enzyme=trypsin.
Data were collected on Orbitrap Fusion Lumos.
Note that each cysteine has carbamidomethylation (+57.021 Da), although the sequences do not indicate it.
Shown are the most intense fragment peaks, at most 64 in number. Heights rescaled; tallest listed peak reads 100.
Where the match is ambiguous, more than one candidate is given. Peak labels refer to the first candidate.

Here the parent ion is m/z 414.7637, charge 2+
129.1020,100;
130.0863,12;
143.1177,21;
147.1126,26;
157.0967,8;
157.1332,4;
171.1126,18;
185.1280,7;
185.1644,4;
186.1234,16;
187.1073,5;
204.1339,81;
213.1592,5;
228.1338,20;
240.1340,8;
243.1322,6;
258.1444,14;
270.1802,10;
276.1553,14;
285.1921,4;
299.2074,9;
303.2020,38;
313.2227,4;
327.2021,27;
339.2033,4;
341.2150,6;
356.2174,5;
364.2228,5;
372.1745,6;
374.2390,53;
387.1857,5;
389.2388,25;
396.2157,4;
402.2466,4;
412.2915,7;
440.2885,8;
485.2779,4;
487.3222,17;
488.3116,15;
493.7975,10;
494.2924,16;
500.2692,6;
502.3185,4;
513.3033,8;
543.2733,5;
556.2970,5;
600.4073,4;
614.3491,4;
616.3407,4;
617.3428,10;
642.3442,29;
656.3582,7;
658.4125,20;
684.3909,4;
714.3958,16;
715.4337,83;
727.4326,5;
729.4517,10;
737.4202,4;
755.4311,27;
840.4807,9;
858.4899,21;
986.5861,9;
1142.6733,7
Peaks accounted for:
* 147.1126 = y(1) +K
* 276.1553 = y(2) +E
* 389.2388 = y(3) +I
* 488.3116 = y(4) +V
* 658.4125 = y(6) +GL
* 715.4337 = y(7) +G
* 171.1126 = b(2) +LG
* 228.1338 = b(3) +G
* 341.2150 = b(4) +L
* 440.2885 = b(5) +V
* 129.1020 = y(1)-H2O
* 130.0863 = y(1)-NH3
* 258.1444 = y(2)-H2O
* 143.1177 = a(2)
* 313.2227 = a(4)
* 412.2915 = a(5)
* 270.1802 = internal GLV
* 327.2021 = internal GGLV
Top hit: LGGLVIEK
Est. probability: 0.99
Other candidates: none close
Formula: C38H69N9O11
Error: +1.4 ppm
Intensity explained: 45%
Backbone bonds with an ion: 7 of 7
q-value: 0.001
Observed mass: 827.513 Da
Residues whose order the peaks leave open: none